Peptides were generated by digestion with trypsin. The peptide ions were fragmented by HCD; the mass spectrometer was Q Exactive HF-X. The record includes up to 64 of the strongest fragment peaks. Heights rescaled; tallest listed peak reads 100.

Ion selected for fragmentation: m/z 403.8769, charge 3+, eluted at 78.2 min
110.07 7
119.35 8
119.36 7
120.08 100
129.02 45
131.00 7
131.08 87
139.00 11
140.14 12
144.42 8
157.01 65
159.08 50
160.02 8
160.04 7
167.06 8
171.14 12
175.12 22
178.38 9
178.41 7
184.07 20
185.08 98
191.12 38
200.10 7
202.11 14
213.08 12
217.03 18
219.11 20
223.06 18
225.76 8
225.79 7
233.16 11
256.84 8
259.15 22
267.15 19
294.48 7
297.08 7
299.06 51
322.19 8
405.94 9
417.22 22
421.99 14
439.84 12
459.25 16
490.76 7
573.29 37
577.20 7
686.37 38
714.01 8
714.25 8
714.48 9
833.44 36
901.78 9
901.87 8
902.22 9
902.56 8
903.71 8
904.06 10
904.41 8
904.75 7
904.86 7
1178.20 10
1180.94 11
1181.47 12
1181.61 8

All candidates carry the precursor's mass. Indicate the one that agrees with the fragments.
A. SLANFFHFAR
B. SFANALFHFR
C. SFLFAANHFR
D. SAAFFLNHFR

Option D.

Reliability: 99%
Assigned peaks: 175.12 y1, 322.19 y2, 459.25 y3, 573.29 y4, 686.37 y5, 833.44 y6, 417.22 y6(2+), 490.76 y7(2+), 159.08 b2, 131.08 a2, 110.07 imm(H), 120.08 imm(F)